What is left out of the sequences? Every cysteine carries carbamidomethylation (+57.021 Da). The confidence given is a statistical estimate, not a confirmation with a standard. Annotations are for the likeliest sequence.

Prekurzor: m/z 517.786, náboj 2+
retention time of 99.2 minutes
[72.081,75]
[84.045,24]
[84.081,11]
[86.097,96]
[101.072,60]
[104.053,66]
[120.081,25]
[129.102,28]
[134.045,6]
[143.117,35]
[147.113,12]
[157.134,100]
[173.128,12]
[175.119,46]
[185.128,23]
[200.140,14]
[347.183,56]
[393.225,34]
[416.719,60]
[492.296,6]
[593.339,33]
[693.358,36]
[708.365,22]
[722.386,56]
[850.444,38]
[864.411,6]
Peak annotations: y_1+ at 175.119; y_3+ at 393.225; y_4+ at 492.296; y_5+ at 593.339; y_6+ at 722.386; y_7+ at 850.444; b_2+ at 185.128; y_7-H2O++ at 416.719; a_2+ at 157.134; Imm-V at 72.081; Imm-E-H2O at 84.045; Imm-L/I at 86.097; Imm-Q at 101.072; Imm-F at 120.081
First choice: ALQETVAFR
Assignment confidence: 0.98
Molecular formula: C46H75N13O14 | Theoretical neutral mass: 1033.5556 Da | Bond coverage: 6 of 8 | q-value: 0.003 | Protein: 2-oxoadipate dioxygenase/decarboxylase (hglS, Q88CC1) | Species: Pseudomonas putida | Precursor neutral mass: 1033.557 Da | Order not fixed by the main ion series: A1-L2, A7-F8

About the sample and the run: The analysed material came from Pseudomonas putida KT2440. The sample: strain: PaW85 (KT2440 isogenic); material: whole cells; genotype: rluA deletion; medium: M9 glucose + casamino acids; time: mid-log phase. Digestion protease: trypsin. For these measurements the instrument was LTQ Orbitrap XL.